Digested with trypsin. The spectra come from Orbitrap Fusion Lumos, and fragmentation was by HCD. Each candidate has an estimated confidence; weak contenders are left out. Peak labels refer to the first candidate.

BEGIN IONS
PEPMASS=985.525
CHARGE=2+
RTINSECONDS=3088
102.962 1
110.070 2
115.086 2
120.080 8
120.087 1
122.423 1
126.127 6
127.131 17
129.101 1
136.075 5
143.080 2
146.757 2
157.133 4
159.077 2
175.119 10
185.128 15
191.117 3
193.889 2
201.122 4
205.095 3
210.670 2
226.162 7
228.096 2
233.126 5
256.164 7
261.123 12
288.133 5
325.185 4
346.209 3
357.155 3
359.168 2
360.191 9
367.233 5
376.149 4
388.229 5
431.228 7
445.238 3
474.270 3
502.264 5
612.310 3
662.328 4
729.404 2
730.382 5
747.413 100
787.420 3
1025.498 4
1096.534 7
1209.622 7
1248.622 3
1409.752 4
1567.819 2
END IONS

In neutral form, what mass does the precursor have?
Mass (neutral) 1969.035 Da, computed as (m/z − 1.00728) × 2.

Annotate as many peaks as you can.
y1	175.119
y4	388.229
y7	747.413
y9	1025.498
y10	1096.534
y11	1209.622
y13	1409.752
y15	1567.819
b2	185.128
b3	256.164
y7-NH3	730.382
a2	157.133
int(AA-CO)	115.086
int(AA)	143.080
int(GT)	159.077
int(SI)	201.122
int(FG)	205.095
int(PY-CO)	233.126
int(PY)	261.123
int(PYV)	360.191
int(YDP)	376.149
int(PYVA)	431.228
int(PYVAA)	502.264
Imm-F	120.080
Imm-Y	136.075

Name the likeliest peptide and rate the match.
- LAAFGTSIIAYDPYVAAAR (confidence 99%)

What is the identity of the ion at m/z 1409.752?
That peak, m/z 1409.752, is y13: the last 13 residues (SIIAYDPYVAAAR), charge 1+.

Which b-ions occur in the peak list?
b2 and b3.